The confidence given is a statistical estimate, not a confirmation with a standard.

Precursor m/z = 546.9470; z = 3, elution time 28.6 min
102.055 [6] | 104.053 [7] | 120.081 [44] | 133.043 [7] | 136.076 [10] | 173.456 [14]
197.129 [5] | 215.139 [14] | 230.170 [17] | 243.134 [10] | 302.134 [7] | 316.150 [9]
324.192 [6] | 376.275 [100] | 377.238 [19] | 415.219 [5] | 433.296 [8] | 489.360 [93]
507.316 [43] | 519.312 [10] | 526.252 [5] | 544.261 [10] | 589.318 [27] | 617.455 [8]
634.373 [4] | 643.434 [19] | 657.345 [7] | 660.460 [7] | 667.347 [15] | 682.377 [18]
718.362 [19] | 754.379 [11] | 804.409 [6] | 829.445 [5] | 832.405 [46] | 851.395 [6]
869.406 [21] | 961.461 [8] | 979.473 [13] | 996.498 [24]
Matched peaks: 376.275: y1 | 507.316: y2 | 667.347: y3 | 754.379: y4 | 869.406: y5 | 243.134: b2 | 544.261: b5 | 657.345: b6 | 851.395: y5-H2O | 324.192: b3-H2O | 526.252: b5-H2O | 102.055: a1 | 215.139: a2 | 302.134: VSD internal | 316.150: SDL internal | 415.219: IVSD internal | 104.053: imm(M) | 133.043: imm(C(cam)) | 230.170: intact tag
Top candidate: EIVSDLIDSC(cam)MK(tmt)
ID confidence: confident
Also possible: none found
Modified residues: carbamidomethylation on C10 and a TMT 6/10/11-plex tag on K12
Calculated monoisotopic mass: 1637.8207 Da
Intensity explained: 43%
Backbone bonds with an ion: 8 of 11
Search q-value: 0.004
Source protein: A-kinase anchor protein 4 (AKAP4, Q5JQC9)
Observed mass: 1637.819 Da
Residues whose order the peaks leave open: E1-I2, V3-D5

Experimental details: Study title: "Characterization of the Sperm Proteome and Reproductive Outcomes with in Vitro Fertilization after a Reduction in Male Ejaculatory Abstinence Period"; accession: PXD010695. Organism: Homo sapiens. Experimental condition: material: sperm from semen; clinical group: normal. The protease here was trypsin. Setup: Orbitrap Fusion, HCD.